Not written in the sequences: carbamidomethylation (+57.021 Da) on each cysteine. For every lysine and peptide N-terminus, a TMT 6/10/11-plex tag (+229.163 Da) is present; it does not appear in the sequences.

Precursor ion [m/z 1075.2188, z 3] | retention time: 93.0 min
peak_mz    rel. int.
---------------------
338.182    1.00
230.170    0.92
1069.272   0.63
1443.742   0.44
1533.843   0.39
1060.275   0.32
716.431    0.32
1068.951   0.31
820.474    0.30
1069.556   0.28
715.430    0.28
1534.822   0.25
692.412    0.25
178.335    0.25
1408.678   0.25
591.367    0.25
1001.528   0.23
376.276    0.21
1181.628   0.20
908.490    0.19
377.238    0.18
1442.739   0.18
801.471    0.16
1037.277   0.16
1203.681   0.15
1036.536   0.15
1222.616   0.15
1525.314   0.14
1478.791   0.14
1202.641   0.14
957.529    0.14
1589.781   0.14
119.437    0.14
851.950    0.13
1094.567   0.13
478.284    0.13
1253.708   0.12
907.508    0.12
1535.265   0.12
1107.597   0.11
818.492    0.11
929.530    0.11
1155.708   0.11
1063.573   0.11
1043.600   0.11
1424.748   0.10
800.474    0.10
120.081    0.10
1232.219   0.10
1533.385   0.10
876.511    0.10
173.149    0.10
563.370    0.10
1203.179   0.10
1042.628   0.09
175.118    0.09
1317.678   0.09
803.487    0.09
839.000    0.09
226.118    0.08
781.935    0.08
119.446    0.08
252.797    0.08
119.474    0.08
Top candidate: FTLTQSEADADILFNFSHFKDYR
Estimated confidence: 99%
Modifications: only the fixed ones
Precursor mass error: -1.4 ppm
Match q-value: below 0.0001
Protein: Tubulin--tyrosine ligase-like protein 12 (TTLL12, Q14166)
Location: 323-345
Neutral mass: 3222.635 Da
Order not fixed by the main ion series: A10-D11, N15-F16, S17-H18, F19-D21
Peaks accounted for: 175.12 = y1 | 338.18 = y2 | 957.53 = y5 | 1181.63 = y7 | 1442.74 = y9 | 1589.78 = y10 | 851.95 = y11++ | 908.49 = y12++ | 1001.53 = y14++ | 1094.57 = y16++ | 377.24 = b1 | 478.28 = b2 | 591.37 = b3 | 692.41 = b4 | 820.47 = b5 | 907.51 = b6 | 1036.54 = b7 | 1107.60 = b8 | 1222.62 = b9 | 1408.68 = b11 | 1443.74 = b21++ | 1424.75 = y9-H2O | 563.37 = a3 | 1069.56 = precursor-NH3+++ | 120.08 = imm. F | 230.17 = cleaved tag

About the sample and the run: Species: Homo sapiens. The digest was prepared with trypsin. Instrument and fragmentation method: Orbitrap Fusion Lumos, HCD.